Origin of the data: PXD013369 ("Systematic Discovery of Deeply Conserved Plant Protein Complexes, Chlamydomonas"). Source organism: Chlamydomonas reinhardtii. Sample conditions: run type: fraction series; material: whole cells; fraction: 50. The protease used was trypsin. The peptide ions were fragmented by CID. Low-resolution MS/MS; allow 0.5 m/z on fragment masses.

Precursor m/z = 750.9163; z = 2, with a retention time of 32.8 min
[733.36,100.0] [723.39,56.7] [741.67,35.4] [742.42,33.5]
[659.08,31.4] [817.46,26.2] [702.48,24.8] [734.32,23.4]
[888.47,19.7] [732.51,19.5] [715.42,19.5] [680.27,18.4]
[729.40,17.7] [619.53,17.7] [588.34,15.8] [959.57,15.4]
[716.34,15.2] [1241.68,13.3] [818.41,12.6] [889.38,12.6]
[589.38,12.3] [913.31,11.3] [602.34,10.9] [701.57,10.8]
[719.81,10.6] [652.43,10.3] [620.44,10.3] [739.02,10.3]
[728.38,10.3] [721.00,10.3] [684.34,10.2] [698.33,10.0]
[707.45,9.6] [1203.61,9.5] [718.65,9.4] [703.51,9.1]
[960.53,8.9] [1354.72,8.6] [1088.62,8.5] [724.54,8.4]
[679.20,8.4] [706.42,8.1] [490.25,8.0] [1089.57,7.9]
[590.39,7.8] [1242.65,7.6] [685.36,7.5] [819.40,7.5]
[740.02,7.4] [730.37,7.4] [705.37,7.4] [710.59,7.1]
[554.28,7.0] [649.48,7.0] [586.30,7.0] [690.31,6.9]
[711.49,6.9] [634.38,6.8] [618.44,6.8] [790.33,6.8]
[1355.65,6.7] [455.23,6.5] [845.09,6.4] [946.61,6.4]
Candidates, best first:
1. ALLDEAAAQKTELK - 0.99
Calculated monoisotopic mass: 1499.8195 Da
Intensity explained: 34%
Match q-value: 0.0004
From protein: Peptidase M24 domain-containing protein (CHLRE_13g604650v5, A8JAW4)
Organism: Chlamydomonas reinhardtii
Precursor neutral mass: 1499.818 Da
Residues the ladder does not order: A8-Q9, T11-E12
Annotation:
* 741.67 = parent-H2O^2+
* 659.08 = y12^2+
* 817.46 = y7
* 888.47 = y8
* 715.42 = y13^2+
* 729.40 = y6-NH3
* 959.57 = y9
* 1241.68 = b12
* 818.41 = y7 13C
* 889.38 = y8 13C
* 602.34 = y11^2+
* 728.38 = y6-H2O
* 684.34 = b7
* 1203.61 = y11
* 960.53 = y9 13C
* 1354.72 = b13
* 1088.62 = y10
* 490.25 = y4
* 1242.65 = b12 13C
* 730.37 = y6-NH3 13C
* 618.44 = y5
* 1355.65 = b13 13C